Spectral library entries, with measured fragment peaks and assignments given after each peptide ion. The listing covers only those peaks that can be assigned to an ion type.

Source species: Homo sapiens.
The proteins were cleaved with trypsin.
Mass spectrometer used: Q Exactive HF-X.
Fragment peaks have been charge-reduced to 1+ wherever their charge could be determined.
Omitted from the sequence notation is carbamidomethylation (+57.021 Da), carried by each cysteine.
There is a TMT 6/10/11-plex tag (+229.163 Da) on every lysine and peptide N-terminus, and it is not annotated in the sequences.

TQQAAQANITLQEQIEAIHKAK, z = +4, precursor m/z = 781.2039
101.071	20	immonium Q
110.071	8	immonium H
186.088	7	internal-AN
187.145	10	internal-IT-CO
200.103	14	internal-QA
215.140	8	internal-IT
230.171	45	intact tag
242.150	8	internal-LQ
258.109	13	internal-QE
376.277	19	y1
386.168	7	internal-QEQ
447.314	23	y2
459.278	13	b2
587.337	52	b3
658.374	100	b4
729.411	83	b5
804.573	22	y3
857.470	46	b6
928.508	47	b7
941.632	56	y4
1042.550	35	b8
1054.717	21	y5
1125.754	32	y6
1155.635	21	b9
1239.658	9	b10-NH3
1254.796	39	y7
1256.684	9	b10
1367.881	29	y8
1478.918	12	y9-NH3
1495.942	19	y9
1624.984	29	y10
1736.021	21	y11-NH3
Confidence: 99%